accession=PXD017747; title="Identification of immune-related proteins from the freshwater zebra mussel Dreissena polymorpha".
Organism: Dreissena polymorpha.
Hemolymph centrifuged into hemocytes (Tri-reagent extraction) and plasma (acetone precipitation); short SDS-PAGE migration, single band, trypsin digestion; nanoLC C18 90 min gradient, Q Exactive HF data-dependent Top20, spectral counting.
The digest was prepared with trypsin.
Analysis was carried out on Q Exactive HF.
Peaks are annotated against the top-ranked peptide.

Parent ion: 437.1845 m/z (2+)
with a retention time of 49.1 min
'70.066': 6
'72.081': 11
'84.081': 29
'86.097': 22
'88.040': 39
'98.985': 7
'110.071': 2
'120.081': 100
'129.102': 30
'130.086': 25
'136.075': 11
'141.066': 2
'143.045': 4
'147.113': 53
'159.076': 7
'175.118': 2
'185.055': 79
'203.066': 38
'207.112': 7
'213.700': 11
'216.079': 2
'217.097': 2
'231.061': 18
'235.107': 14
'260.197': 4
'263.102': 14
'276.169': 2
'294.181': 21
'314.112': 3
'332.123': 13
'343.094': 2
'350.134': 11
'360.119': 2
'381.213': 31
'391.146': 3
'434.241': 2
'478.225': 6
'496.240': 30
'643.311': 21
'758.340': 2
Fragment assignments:
- y1, 147.113
- y2, 294.181
- y3, 381.213
- y4, 496.240
- y5, 643.311
- y6, 758.340
- b2, 231.061
- y1-H2O, 129.102
- y1-NH3, 130.086
- y2-H2O, 276.169
- y4-H2O, 478.225
- b3-H2O, 360.119
- a1, 88.040
- a2, 203.066
- a3, 350.134
- internal-SF-CO, 207.112
- internal-SF-H2O, 217.097
- internal-SF, 235.107
- internal-DF, 263.102
- imm(K-NH3), 84.081
- imm(F), 120.081
ID: DDFDSFK
Match confidence: 0.99
PTMs: none
Calculated mass: 872.3552 Da
Precursor mass error: -0.9 ppm
Bonds covered: 6 of 6
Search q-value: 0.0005
Residues the ladder does not order: none